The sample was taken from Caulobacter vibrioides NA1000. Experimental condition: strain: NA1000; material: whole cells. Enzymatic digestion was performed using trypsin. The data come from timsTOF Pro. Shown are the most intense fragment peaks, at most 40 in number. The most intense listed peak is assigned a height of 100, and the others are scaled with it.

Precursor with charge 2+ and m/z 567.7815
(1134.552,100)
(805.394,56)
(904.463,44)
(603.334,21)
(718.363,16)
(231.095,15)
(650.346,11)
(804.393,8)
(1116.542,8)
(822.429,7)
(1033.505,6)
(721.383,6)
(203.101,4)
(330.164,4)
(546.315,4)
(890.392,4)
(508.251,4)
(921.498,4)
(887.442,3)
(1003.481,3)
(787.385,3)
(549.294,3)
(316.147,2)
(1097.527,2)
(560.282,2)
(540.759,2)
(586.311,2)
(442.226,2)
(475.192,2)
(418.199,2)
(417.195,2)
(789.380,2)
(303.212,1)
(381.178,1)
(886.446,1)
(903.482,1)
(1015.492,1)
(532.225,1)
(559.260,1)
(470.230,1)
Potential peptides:
1. TEVSDGGWKR, firm
Chemical formula: C48H75N15O17
Theoretical neutral mass: 1133.5465 Da
Explained intensity: 80%
Backbone bonds with an ion: 7 of 9
Precursor neutral mass: 1133.548 Da
Peaks accounted for:
203.101	a2
231.095	b2
303.212	y2
330.164	b3
417.195	b4
508.251	y9-18^2
532.225	b5
546.315	y4
559.260	prec-17^2
586.311	y5-17
603.334	y5
718.363	y6
787.385	y7-18
805.394	y7
886.446	y8-18
887.442	y8-17
904.463	y8
1015.492	y9-18
1033.505	y9
1134.552	prec